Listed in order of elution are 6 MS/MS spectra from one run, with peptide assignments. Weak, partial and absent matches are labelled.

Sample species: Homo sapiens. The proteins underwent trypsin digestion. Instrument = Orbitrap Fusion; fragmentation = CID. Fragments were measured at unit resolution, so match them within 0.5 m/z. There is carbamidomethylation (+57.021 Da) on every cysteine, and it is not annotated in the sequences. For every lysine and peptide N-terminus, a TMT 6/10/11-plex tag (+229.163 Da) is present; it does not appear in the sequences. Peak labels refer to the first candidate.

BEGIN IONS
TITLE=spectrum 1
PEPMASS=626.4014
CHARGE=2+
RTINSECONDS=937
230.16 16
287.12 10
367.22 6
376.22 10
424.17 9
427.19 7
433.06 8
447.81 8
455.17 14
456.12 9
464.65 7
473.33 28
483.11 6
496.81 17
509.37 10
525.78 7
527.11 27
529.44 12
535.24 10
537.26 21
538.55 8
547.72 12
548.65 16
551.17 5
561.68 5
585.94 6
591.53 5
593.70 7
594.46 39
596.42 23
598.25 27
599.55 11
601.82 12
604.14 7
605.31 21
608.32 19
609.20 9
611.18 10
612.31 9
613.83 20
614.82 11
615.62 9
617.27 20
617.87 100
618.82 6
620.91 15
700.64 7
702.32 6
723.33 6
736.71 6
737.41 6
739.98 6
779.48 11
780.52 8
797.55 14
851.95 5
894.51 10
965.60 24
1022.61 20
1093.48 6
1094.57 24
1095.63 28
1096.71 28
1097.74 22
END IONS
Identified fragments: 376.22 is y1 +K | 473.33 is y2 +P | 700.64 is y4 +AR | 797.55 is y5 +P | 965.60 is y7 +PA | 287.12 is b1 +G | 455.17 is b3 +PA | 779.48 is b6 +PAR | 367.22 is b2-NH3 | 605.31 is b5-H2O | 427.19 is a3 | 617.87 is precursor-H2O++
Call: GPAPARPK (toss-up, 60%)

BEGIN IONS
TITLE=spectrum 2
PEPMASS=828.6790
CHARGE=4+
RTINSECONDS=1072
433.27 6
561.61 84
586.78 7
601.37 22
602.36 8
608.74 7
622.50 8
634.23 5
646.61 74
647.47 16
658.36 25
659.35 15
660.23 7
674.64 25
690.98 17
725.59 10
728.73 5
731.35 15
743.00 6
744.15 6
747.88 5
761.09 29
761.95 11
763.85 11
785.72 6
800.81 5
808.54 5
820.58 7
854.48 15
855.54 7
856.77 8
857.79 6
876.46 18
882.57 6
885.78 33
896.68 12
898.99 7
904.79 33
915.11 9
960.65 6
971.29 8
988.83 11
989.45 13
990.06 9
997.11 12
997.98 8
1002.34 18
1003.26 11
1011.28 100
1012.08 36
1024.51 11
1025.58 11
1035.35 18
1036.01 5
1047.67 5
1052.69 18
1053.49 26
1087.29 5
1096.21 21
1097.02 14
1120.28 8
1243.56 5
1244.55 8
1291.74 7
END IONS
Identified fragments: none made
Call: unassigned

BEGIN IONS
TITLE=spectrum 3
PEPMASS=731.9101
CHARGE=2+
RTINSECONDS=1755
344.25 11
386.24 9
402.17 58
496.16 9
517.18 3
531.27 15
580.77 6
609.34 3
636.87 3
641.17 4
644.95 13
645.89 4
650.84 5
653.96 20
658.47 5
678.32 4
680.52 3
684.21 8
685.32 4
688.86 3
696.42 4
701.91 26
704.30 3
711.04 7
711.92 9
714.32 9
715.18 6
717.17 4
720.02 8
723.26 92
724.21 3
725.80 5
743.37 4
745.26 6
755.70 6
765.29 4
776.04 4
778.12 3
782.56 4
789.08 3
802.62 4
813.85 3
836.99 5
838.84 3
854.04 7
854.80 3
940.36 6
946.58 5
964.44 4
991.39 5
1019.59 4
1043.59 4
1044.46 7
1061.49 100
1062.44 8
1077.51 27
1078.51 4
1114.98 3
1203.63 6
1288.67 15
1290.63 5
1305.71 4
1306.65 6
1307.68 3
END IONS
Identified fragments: 402.17 is y3 +VQR | 517.18 is y4 +D | 940.36 is y7 +YLF | 1077.51 is y8 +H | 386.24 is b1 +R | 946.58 is b5 | 1061.49 is b6 +D | 531.27 is b6++ | 1288.67 is b8 +VQ | 644.95 is b8++ | 1043.59 is b6-H2O | 1044.46 is b6-NH3 | 658.47 is a3 | 723.26 is precursor-H2O++ | 1062.44 is b6 M+1 | 1078.51 is y8 M+1
Call: RHYLFDVQR (likely, 75%)

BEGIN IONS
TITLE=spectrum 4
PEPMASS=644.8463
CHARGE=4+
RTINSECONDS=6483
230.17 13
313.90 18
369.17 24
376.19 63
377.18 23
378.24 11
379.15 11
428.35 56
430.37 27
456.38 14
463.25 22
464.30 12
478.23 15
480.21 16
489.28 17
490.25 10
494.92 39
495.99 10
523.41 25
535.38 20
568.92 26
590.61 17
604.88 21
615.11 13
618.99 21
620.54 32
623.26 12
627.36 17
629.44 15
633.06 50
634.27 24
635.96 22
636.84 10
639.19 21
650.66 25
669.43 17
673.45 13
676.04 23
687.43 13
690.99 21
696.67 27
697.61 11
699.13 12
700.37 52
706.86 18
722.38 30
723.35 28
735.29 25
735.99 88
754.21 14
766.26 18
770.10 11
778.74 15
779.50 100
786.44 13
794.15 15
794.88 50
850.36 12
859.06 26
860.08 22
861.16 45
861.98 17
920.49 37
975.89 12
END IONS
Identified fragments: none made
Call: no confident match

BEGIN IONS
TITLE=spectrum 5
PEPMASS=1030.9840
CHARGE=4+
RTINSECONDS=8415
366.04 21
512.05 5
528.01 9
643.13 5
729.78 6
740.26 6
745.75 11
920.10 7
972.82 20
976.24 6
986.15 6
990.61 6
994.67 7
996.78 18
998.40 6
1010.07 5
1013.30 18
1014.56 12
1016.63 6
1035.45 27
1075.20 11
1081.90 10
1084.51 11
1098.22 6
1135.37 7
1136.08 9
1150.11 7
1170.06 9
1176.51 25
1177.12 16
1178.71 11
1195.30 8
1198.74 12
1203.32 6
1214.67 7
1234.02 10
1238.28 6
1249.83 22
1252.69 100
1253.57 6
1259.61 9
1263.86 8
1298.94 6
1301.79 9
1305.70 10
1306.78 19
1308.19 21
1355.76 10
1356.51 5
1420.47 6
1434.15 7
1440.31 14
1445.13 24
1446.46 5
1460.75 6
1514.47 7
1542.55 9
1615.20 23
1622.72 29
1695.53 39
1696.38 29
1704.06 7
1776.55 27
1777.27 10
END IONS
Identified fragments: none made
Call: no reliable match

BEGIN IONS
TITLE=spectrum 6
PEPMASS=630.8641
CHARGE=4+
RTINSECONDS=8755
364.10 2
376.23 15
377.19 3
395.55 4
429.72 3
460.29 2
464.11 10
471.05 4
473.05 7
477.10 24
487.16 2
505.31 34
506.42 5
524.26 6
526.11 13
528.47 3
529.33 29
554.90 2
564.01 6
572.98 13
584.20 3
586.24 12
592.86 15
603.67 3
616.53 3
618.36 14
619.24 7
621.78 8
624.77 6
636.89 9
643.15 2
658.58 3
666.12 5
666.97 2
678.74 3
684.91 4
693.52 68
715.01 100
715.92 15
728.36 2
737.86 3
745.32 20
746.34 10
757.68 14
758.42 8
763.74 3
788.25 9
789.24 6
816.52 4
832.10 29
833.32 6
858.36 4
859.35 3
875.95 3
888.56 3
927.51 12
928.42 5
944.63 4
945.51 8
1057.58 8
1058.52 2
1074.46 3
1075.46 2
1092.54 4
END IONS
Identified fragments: none made
Call: unassigned